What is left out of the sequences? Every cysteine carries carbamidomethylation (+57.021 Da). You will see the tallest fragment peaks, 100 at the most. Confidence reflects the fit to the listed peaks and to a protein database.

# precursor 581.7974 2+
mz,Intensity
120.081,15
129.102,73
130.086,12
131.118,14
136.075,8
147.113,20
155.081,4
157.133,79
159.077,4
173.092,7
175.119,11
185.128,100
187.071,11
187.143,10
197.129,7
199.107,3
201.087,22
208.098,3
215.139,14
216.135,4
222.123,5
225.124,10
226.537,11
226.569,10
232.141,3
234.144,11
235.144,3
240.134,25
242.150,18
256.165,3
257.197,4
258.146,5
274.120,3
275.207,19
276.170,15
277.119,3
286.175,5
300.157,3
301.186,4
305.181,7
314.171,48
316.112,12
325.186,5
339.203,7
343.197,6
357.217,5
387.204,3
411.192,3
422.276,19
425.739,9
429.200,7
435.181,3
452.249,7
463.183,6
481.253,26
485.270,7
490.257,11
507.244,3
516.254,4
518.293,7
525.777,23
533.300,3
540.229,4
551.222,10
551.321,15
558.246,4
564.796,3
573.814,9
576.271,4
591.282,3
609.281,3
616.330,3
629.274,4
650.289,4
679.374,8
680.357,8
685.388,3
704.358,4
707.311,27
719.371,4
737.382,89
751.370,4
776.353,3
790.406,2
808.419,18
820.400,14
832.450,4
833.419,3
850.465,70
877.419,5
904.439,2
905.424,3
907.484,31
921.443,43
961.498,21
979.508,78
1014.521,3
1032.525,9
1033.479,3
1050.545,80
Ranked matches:
1. IQTLGVTCDR (0.90)
Chemical formula: C47H83N15O17S
Calculated mass: 1161.5812 Da
Precursor mass error: -0.8 ppm
Share of listed intensity explained: 11%
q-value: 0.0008
Protein: Phosphosugar isomerase (Ferpe_1024, H9UC89)
Position in protein: 107-116
Precursor neutral mass: 1161.580 Da
Annotated peaks:
y1 175.119
b2-NH3 225.124
b2 242.150
b3-H2O 325.186
b3 343.197
y9-H2O++ 516.254
y4 551.222
y5 650.289
y6 707.311
y7 820.400
y8 921.443

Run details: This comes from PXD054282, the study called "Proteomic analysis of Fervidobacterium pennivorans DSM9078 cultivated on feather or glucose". Organism: Fervidobacterium pennivorans DSM 9078. The study asks which enzymes the thermophilic anaerobe Fervidobacterium pennivorans DSM 9078 uses to degrade chicken feather keratin. Cells were grown with feather or glucose as the sole carbon source, and both the cellular proteome and the exoproteome were analysed by label-free shotgun proteomics. Recorded for this sample: strain: DSM 9078; genome: CP003260. Digestion was done with trypsin. The experiment used Orbitrap Exploris 480 as its mass spectrometer.